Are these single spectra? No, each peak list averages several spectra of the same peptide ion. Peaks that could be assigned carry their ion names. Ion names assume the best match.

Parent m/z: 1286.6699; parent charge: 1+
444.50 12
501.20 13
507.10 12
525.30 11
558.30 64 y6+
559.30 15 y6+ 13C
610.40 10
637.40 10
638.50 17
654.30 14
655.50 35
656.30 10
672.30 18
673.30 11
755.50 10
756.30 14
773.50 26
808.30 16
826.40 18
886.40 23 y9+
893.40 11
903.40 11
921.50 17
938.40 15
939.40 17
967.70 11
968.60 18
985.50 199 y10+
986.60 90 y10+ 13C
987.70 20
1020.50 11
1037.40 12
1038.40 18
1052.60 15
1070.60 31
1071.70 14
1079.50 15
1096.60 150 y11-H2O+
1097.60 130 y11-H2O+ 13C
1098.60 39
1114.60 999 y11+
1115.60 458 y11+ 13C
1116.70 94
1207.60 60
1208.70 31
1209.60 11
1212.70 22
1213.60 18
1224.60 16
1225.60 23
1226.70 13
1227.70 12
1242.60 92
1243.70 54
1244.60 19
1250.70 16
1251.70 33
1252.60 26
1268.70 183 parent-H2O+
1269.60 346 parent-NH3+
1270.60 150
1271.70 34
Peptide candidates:
1. GDEVLTNGGLVGR (0.99)
Mods: none; Elemental formula: C53H91N17O20; Calculated monoisotopic mass: 1285.6626 Da; Bond coverage: 4 of 12; Order not shown by the fragments: G1-D2, L5-N7, G8-R13

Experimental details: Source organism: Escherichia coli. Dissociation method: CID. MS2 resolution: low (0.5 m/z tolerance).